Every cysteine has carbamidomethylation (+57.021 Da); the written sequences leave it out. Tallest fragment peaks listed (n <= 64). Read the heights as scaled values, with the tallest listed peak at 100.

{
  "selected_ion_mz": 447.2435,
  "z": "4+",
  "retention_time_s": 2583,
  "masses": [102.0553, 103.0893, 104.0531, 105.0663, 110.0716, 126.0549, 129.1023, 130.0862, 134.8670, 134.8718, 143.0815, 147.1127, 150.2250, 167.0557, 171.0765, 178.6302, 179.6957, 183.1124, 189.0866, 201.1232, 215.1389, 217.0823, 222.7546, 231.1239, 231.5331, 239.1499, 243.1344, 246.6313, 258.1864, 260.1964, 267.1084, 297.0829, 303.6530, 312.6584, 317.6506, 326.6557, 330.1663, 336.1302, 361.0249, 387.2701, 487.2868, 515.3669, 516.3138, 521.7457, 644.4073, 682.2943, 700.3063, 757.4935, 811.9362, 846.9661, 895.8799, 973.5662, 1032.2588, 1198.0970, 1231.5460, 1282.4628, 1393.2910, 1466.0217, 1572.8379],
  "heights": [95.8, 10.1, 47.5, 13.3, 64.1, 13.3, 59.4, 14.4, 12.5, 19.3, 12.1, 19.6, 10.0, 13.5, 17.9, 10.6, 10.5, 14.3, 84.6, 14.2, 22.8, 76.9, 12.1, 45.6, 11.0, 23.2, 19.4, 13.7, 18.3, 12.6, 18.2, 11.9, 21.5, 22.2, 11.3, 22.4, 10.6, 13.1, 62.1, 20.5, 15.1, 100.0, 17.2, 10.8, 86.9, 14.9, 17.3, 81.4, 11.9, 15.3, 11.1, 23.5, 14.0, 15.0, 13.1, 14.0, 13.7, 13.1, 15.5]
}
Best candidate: SKHESMISELEVRLK
Confidence: 99%
Modifications: none | Bonds covered: 7 of 14 | Taxon: Mus musculus | Order not fixed by the main ion series: S1-M6, S8-E9, V12-R13
Fragment assignments: 102.0553 = immonium E; 104.0531 = immonium M; 110.0716 = immonium H; 129.1023 = y(1)-H2O; 130.0862 = y(1)-NH3; 147.1127 = y(1); 258.1864 = y(4)++; 260.1964 = y(2); 330.1663 = int ISE; 487.2868 = y(8)++; 515.3669 = y(4); 644.4073 = y(5); 682.2943 = b(6)-H2O; 700.3063 = b(6); 757.4935 = y(6); 973.5662 = y(8)

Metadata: The material is from Mus musculus. Experimental condition: treatment: germ-free. Cleavage enzyme: trypsin. The fragments were produced by HCD.